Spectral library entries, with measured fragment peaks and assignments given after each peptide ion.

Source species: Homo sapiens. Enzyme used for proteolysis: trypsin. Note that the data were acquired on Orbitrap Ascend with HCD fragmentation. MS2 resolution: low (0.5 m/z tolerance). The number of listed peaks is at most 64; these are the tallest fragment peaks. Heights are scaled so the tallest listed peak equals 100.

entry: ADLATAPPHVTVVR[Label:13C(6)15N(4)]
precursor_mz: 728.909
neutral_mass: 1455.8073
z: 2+
mz: [136.0, 172.1, 185.1, 200.1, 217.1, 251.1, 254.2, 300.1, 315.5, 326.3, 360.6, 383.2, 403.3, 409.2, 454.2, 457.8, 472.3, 486.1, 489.3, 493.1, 534.5, 572.6, 579.3, 584.1, 609.4, 610.3, 613.6, 614.4, 615.5, 616.6, 621.3, 629.4, 630.4, 631.4, 632.4, 650.2, 653.7, 686.4, 688.0, 693.5, 710.6, 716.6, 721.5, 725.1, 726.3, 745.4, 746.3, 749.9, 797.9, 799.3, 806.7, 817.5, 824.4, 875.5, 896.7, 900.5, 914.6, 915.5, 985.7, 1015.5, 1086.7, 1144.6, 1157.6, 1257.7]
int: [9, 32, 12, 27, 11, 16, 8, 15, 13, 8, 11, 8, 11, 14, 12, 30, 10, 10, 10, 8, 10, 8, 9, 16, 8, 8, 12, 11, 17, 11, 8, 8, 100, 39, 8, 8, 13, 29, 10, 15, 8, 8, 18, 9, 9, 21, 9, 9, 11, 10, 8, 19, 9, 8, 9, 20, 96, 9, 24, 35, 26, 36, 12, 45]
ion: [null, null, "y1", null, null, null, null, "b3", null, null, null, "y3", null, "y7++", "b5-H2O", "y8++", "b5", null, null, null, null, null, "y11++", null, null, null, null, null, null, null, null, null, null, null, null, null, null, null, null, "y13++", null, null, null, null, null, null, null, null, null, null, null, "y7", null, null, null, null, "y8", "y8 M+1", "y9", null, "y10", null, "y11", null]
How sure: confident